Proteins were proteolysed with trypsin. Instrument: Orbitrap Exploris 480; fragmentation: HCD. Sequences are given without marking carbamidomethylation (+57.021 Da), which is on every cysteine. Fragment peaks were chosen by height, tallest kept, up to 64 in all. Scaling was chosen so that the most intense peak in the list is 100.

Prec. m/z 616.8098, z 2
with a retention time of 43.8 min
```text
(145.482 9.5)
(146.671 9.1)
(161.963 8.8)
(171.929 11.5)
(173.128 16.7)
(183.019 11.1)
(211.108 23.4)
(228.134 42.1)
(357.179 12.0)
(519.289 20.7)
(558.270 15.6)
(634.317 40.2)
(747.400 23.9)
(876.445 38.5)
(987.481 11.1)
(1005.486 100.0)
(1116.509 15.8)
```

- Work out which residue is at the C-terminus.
  Arginine, symbol R.

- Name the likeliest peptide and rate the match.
  VQEEIDSTVGR [confident]

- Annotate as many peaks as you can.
  1005.486 [y9], 228.134 [b2], 634.317 [y6], 876.445 [y8], 747.400 [y7], 211.108 [b2-NH3], 519.289 [y5], 1116.509 [y10-NH3], 558.270 [y10-H2O++], 357.179 [b3], 987.481 [y9-H2O]

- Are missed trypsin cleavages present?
  The peptide contains none.